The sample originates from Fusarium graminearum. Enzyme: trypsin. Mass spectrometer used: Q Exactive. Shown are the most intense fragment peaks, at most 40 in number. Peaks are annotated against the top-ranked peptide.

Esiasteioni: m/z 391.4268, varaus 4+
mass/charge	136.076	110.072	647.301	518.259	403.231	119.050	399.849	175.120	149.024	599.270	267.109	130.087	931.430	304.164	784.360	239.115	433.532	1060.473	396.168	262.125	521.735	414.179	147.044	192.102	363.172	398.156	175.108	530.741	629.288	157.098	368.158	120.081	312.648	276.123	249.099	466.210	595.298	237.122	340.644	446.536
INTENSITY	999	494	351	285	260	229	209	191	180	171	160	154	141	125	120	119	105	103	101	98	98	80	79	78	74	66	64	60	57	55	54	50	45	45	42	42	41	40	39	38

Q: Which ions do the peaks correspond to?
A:
| m/z | ion |
|---|---|
| 175.12 | y1 +R |
| 304.16 | y2 +E |
| 403.23 | y3 +V |
| 518.26 | y4 +D |
| 647.30 | y5 +E |
| 784.36 | y6 +H |
| 262.13 | y6+++ |
| 931.43 | y7 +F |
| 1060.47 | y8 +E |
| 530.74 | y8++ |
| 599.27 | y9++ +H |
| 399.85 | y9+++ |
| 433.53 | y10+++ +T |
| 629.29 | y5-H2O |
| 521.74 | y8-H2O++ |
| 237.12 | a2 |
| 239.12 | internal TH |
| 249.10 | internal HE-H2O |
| 267.11 | internal HE |
| 368.16 | internal THE |
| 396.17 | internal HEF-H2O |
| 414.18 | internal HEF |
| 110.07 | Imm-H |
| 120.08 | Imm-F |
| 136.08 | Imm-Y |

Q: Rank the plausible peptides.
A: YTTHEFHEDVER
Est. probability: 99%